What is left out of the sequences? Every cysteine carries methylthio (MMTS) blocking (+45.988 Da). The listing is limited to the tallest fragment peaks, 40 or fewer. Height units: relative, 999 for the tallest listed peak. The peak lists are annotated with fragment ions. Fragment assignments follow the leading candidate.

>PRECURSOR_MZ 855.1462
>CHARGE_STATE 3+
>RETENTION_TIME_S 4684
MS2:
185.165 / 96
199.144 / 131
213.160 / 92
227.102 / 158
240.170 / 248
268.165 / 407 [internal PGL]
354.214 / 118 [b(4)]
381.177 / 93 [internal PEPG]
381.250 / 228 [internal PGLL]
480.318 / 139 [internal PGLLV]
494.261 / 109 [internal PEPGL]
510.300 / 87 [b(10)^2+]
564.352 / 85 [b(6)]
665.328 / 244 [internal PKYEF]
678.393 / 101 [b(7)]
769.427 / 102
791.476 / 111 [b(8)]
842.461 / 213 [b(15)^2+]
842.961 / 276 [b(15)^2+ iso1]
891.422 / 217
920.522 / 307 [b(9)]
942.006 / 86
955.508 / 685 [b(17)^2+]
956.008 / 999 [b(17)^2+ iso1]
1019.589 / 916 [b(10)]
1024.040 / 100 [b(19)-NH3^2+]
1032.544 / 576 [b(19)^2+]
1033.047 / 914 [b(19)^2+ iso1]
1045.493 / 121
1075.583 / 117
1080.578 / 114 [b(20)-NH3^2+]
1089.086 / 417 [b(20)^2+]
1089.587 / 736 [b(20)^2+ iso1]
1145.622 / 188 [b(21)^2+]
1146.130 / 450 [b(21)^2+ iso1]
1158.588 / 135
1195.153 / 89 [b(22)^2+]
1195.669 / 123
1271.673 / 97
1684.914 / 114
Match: KGPAPLNLEVPKYEFPEPGLLVVG
Confidence: near certain, 99%
Mods: none
Elemental formula: C122H191N27O33
Explained intensity: 83%
Bond coverage: 12 of 23
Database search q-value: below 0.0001
Neutral mass: 2562.417 Da

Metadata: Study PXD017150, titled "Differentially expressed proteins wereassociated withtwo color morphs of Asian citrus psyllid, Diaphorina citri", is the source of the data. Species sampled: Diaphorina citri. enzyme=trypsin. The instrument was Q Exactive.